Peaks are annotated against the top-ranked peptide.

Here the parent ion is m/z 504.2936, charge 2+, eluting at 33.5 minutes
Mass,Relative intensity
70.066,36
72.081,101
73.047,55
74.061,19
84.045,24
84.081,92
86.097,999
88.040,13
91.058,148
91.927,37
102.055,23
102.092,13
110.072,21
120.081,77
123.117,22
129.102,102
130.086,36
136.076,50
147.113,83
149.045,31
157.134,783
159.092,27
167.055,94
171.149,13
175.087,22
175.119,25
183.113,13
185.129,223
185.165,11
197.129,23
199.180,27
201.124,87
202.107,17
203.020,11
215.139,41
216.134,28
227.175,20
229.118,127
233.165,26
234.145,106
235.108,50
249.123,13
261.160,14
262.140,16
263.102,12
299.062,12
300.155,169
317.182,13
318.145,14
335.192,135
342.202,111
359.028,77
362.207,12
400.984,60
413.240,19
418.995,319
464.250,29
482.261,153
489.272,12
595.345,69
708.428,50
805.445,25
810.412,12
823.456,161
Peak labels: 147.113 is y1, 234.145 is y2, 335.192 is y3, 482.261 is y4, 595.345 is y5, 708.428 is y6, 823.456 is y7, 185.129 is b2, 300.155 is b3, 413.240 is b4, 129.102 is y1-H2O, 130.086 is y1-NH3, 216.134 is y2-H2O, 317.182 is y3-H2O, 464.250 is y4-H2O, 805.445 is y7-H2O, 157.134 is a2, 199.180 is int LI-CO, 201.124 is int LD-CO, 227.175 is int LI, 229.118 is int LD, 233.165 is int IF-CO, 249.123 is int FT, 261.160 is int IF, 342.202 is int LDL, 362.207 is int IFT, 489.272 is int DLIF, 74.061 is imm(T), 84.081 is imm(K-NH3), 86.097 is imm(L/I), 88.040 is imm(D), 120.081 is imm(F)
Peptide call: ALDLIFTSK (high)
Modified residues: none
Formula: C47H78N10O14
Theoretical neutral mass: 1006.5699 Da
Precursor mass error: +2.7 ppm
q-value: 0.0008
From protein: Phosphate-specific transport system accessory protein PhoU (phoU, B5Y9L6)
Protein positions: 178-186
Organism: Coprothermobacter proteolyticus

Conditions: Experimental condition: organism: SEM1b microbial consortium (Ruminiclostridium thermocellum, Coprothermobacter proteolyticus, Methanothermobacter thermautotrophicus and others); material: cells from culture; medium: spruce cellulose medium; time: 13 h. Proteins were proteolysed with trypsin. The fragmentation method was HCD, and the measurements were made on Q Exactive.